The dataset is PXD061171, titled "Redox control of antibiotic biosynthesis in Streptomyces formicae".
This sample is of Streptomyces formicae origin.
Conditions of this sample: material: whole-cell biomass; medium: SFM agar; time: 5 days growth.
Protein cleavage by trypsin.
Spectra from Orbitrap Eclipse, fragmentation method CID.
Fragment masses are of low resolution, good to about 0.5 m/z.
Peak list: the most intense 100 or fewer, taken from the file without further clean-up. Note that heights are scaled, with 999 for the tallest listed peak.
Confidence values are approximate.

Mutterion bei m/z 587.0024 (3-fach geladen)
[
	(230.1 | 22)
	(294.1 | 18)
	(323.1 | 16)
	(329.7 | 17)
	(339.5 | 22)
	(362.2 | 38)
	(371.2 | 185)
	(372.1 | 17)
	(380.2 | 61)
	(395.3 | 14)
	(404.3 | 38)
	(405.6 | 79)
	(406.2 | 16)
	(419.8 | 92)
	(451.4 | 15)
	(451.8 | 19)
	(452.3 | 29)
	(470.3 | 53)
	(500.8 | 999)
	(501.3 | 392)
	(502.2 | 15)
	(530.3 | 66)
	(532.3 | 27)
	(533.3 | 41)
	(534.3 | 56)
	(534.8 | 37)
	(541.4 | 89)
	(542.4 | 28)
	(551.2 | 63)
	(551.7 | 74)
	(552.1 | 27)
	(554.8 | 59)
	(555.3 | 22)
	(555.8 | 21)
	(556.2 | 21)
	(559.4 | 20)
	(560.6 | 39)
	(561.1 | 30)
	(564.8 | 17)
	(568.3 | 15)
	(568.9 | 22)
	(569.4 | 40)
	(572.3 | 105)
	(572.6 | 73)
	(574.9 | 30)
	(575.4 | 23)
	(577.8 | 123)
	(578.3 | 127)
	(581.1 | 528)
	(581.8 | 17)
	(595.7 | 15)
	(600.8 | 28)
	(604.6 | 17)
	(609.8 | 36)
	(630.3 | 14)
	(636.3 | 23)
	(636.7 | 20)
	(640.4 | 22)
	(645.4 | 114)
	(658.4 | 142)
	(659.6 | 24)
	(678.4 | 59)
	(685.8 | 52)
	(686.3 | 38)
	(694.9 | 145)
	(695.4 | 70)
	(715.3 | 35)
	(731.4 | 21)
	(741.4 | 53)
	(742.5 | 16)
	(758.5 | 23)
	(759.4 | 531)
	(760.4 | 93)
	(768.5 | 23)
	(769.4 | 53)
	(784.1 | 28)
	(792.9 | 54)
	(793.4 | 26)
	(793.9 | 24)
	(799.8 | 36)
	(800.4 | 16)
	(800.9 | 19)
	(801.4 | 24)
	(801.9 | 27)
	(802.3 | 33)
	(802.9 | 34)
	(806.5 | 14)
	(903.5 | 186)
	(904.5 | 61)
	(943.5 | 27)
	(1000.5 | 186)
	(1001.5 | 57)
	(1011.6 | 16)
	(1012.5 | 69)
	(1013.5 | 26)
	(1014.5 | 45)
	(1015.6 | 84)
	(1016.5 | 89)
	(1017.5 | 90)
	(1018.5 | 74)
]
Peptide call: [+304.2071]-GPAGATPPQHAVPVR
Reliability: confident, 99%
Other candidates: none in contention
Formula: C72[13C]7H128N22[15N]2O21 | Calculated monoisotopic mass: 1757.9861 Da | Error: -0.4 ppm | Backbone bonds with an ion: 10 of 14 | From protein: Nicotinate-nucleotide--dimethylbenzimidazole phosphoribosyltransferase (cobT, A0A291Q4C2) | Residues: 181-195 | Protein's organism: Streptomyces formicae | Observed mass: 1757.985 Da
Ions assigned:
* 371.2 = y3
* 470.3 = y4
* 678.4 = y6
* 806.5 = y7
* 903.5 = y8
* 1000.5 = y9
* 500.8 = y9^2
* 530.3 = b3
* 658.4 = b5
* 759.4 = b6
* 609.8 = b10^2
* 645.4 = b11^2
* 694.9 = b12^2
* 792.9 = b14^2
* 577.8 = y11-H2O^2
* 640.4 = b5-H2O
* 741.4 = b6-H2O
* 419.8 = b7-H2O^2
* 541.4 = y5 or b9^2
* 581.1 = precursor-H2O^3
* 372.1 = y3 M+1
* 659.6 = b5 M+1
* 742.5 = b6-H2O M+1
* 760.4 = b6 M+1
* 904.5 = y8 M+1
* 1001.5 = y9 M+1